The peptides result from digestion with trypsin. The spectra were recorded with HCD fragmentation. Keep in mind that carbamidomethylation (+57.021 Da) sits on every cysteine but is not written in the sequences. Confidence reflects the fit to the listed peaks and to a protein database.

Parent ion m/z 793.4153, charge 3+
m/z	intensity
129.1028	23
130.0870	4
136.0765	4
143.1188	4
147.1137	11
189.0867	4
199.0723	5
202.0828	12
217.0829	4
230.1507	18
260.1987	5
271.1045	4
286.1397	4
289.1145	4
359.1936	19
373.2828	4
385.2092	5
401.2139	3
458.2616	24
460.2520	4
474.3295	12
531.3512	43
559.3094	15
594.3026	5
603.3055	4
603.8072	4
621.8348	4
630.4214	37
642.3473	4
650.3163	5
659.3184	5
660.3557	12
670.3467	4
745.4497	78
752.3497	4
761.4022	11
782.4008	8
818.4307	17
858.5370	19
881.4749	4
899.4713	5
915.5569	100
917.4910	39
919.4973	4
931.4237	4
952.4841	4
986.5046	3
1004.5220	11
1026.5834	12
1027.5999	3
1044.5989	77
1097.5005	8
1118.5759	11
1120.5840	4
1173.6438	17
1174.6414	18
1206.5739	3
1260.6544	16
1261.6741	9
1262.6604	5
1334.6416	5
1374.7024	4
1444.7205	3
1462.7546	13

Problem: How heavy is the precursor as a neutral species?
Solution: (m/z − 1.00728) × 3 = 2377.224 Da.

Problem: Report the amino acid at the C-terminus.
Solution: Lysine [K].

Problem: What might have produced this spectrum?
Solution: TKEVTTTGVSNSEEGIDVGTLLK (prob. 99%)

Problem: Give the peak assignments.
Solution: 129.10 y1-H2O, 130.09 y1-NH3, 147.11 y1, 189.09 internal SE-CO, 199.07 internal SE-H2O, 202.08 internal SN, 217.08 internal SE, 230.15 b2, 260.20 y2, 271.10 internal SNS-H2O, 286.14 internal GID, 289.11 internal SNS, 359.19 b3, 373.28 y3, 385.21 internal GIDV, 458.26 b4, 474.33 y4, 531.35 y5, 559.31 b5, 594.30 b12-H2O²⁺, 603.31 b12²⁺, 603.81 b12²⁺+i, 621.83 y12-H2O²⁺, 630.42 y6, 642.35 b6-H2O, 659.32 b13-NH3²⁺, 660.36 b6, 745.45 y7, 752.35 b15-NH3²⁺, 761.40 b7, 818.43 b8, 858.54 y8, 899.47 b9-H2O, 915.56 y9, 917.49 b9, 952.48 y19-NH3²⁺, 986.50 b10-H2O, 1004.52 b10, 1026.58 y10-H2O, 1044.60 y10, 1118.58 b11, 1173.64 y11, 1174.64 y11+i, 1260.65 y12, 1334.64 b13, 1374.70 y13, 1444.72 y14-NH3

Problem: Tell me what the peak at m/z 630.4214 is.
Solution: mz=630.4214; ion=y6; description=the last 6 residues (VGTLLK), charge 1+

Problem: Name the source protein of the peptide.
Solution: Putative protein PLEKHA9 (PLEKHA8P1, O95397), residues 18 to 40 (not unique: other genes encoding it, 1).

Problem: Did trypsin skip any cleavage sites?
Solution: The missed-cleavage count is 1, with no cut after K2.

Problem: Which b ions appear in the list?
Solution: b2, b3, b4, b5, b6, b7, b8, b9, b10, b11, b12 and b13.